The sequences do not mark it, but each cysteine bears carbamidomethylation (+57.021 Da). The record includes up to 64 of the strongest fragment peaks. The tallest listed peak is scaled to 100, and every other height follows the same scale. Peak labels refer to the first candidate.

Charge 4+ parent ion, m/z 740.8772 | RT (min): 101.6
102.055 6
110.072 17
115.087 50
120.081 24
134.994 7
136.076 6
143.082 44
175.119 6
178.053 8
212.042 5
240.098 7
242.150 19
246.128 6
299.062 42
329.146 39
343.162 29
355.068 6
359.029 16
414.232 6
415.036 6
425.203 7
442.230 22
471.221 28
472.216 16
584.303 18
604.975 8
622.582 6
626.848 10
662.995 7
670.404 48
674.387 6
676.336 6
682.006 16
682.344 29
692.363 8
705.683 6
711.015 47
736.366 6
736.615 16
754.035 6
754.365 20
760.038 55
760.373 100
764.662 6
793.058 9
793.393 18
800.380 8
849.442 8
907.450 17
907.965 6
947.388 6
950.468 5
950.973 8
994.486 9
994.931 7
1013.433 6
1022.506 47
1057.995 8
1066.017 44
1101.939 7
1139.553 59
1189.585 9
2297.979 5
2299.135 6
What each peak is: y1 175.119, y6 674.387, y12 2+ 692.363, y15 2+ 849.442, y16 3+ 604.975, y17 2+ 950.468, y18 3+ 662.995, y19 2+ 1022.506, y19 3+ 682.006, y20 2+ 1066.017, y20 3+ 711.015, y21 2+ 1139.553, y21 3+ 760.038, y22 3+ 793.058, b1 143.082, b2 242.150, b4 471.221, b5 584.303, a1 115.087, p-H2O 4+ 736.366, p-NH3 4+ 736.615, int(VND) 329.146, int(NDL) 343.162, int(VNDL) 442.230, immonium E 102.055, immonium H 110.072, immonium F 120.081, y19 3+ isotope 682.344, y21 3+ isotope 760.373, y22 3+ isotope 793.393, y17 2+ isotope 950.973
Peptide matches:
- (+43.01)-VVNDLVFSGSSDQSVHAHNIHTGELVR (99%)
Modified residues: carbamylation on the N-terminus; Elemental formula: C126H198N40O43; Precursor error: +8.8 ppm; Explained intensity: 70%; Backbone bonds with an ion: 14 of 26; Taxon: Homo sapiens; Neutral mass: 2959.480 Da

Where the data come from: The biological material was derived from Homo sapiens. Recorded for this sample: strain: U2OS; material: cells; method: Q Exactive HF. Digestion was done with trypsin. Dissociation method: HCD.